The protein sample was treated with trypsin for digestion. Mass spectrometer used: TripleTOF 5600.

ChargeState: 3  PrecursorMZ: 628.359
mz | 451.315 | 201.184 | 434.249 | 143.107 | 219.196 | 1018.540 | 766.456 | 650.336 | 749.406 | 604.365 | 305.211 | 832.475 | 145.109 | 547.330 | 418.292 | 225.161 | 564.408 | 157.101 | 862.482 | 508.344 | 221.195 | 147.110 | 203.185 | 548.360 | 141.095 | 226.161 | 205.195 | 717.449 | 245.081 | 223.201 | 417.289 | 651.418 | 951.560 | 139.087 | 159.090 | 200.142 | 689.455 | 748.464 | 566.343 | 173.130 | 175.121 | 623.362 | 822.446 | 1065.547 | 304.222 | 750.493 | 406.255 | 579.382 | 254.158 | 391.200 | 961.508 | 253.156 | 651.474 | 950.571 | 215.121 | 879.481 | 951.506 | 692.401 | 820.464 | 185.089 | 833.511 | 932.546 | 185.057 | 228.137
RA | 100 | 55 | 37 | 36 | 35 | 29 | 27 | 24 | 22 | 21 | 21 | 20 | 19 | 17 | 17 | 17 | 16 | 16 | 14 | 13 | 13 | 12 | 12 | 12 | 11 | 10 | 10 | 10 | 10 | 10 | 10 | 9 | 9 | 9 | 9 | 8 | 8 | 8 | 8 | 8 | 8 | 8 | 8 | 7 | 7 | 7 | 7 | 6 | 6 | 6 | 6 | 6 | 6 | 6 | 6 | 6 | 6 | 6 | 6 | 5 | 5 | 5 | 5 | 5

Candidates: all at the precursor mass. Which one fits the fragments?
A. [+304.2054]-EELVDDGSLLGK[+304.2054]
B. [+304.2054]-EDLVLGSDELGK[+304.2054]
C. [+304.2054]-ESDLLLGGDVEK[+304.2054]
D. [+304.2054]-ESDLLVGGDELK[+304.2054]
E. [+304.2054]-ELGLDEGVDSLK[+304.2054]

Answer: E ([+304.2054]-ELGLDEGVDSLK[+304.2054]).

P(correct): 99%
Fragment annotation: y1++ (226.161); whole tag (305.211); a1 (406.255); b1 (434.249); y1 (451.315); b2 (547.330); y2 (564.408); b3 (604.365); y3 (651.418); b4 (717.449); y4-H2O (748.464); y4 (766.456); b5 (832.475); b6 (961.508); b7 (1018.540)